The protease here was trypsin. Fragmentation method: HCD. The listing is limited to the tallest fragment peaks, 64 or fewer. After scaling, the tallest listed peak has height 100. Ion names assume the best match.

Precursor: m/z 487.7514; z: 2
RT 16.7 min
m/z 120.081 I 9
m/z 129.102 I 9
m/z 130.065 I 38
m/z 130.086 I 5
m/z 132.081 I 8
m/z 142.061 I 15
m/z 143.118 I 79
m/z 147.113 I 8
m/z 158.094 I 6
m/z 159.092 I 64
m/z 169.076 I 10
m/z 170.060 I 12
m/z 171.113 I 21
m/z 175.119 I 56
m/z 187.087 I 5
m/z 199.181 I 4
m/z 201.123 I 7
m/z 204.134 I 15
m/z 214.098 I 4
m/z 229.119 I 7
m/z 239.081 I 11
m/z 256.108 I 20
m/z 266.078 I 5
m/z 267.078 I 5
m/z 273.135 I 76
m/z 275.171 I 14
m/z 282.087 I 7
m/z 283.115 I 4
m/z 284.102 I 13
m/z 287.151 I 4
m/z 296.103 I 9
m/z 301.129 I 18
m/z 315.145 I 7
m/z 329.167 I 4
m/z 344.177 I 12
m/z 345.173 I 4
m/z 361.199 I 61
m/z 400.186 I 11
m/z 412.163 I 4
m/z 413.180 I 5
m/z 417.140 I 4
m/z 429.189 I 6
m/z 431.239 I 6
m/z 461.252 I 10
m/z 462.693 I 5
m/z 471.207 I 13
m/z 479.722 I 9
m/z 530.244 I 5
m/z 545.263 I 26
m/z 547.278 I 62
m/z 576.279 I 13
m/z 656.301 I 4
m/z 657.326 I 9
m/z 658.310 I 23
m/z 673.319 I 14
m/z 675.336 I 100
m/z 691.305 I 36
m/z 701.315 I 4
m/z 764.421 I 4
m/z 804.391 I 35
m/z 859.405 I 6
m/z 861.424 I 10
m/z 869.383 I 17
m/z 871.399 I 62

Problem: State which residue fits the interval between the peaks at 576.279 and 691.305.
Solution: Observed difference: 115.026. Matching residue: aspartate (D). Residue mass: 115.027.

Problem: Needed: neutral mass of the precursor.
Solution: 973.488 Da; that is (m/z − 1.00728) times 2.

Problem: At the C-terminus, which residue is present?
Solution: K, lysine.

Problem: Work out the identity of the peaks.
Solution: 147.113 (y1 +K) | 204.134 (y2 +G) | 275.171 (y3 +A) | 461.252 (y4 +W) | 576.279 (y5 +D) | 691.305 (y6 +D) | 804.391 (y7 +L) | 171.113 (b2 +GL) | 129.102 (y1-H2O) | 130.086 (y1-NH3) | 143.118 (a2) | 315.145 (internal WAG) | 417.140 (internal DDW) | 159.092 (imm W)

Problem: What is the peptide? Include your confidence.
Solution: GLLDDWAGK
Estimated confidence: near certain, 99%